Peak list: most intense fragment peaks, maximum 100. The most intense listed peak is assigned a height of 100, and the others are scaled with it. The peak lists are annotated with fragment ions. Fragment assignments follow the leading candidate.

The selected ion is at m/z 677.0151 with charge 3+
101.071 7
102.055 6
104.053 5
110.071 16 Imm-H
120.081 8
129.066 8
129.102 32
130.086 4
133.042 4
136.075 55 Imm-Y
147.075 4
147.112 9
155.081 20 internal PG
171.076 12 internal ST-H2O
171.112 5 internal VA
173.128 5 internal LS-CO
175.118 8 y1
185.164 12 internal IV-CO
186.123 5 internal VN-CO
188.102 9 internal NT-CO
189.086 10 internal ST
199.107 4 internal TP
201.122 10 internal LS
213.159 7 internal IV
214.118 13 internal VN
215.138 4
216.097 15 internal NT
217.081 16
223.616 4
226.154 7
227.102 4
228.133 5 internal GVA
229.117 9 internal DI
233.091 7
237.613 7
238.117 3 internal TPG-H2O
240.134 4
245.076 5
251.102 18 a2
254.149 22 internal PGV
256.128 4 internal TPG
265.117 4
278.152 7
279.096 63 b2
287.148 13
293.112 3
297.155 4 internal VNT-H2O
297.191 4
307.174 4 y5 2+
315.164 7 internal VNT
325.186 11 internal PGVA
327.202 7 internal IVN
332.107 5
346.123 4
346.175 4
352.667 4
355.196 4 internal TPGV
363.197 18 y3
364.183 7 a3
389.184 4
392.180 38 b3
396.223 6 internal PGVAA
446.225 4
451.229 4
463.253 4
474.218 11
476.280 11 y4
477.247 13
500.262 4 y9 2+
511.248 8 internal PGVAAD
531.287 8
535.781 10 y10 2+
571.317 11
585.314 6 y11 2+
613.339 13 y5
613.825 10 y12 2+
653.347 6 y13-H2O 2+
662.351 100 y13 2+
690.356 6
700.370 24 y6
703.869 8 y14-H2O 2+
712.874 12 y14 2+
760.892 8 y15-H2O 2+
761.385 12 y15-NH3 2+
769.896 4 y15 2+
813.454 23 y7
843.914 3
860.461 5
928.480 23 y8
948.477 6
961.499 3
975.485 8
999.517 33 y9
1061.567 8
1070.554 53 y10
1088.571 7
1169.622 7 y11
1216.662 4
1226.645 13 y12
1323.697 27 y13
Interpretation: YDIVNTPGVAADLSHISTR
Estimated confidence: secure
Mods: none
Matched intensity: 74%
Backbone bonds with an ion: 16 of 18
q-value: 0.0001
Precursor neutral mass: 2028.023 Da
Stretches of unproven order: Y1-D2, S17-T18

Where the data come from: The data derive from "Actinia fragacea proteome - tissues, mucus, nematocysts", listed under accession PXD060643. Sample: Actinia fragacea. Recorded for this sample: extract: SDT buffer protein extract, trypsin digest. Proteins were cut into peptides with trypsin. Tandem mass spectra were obtained on Q Exactive HF by means of HCD fragmentation.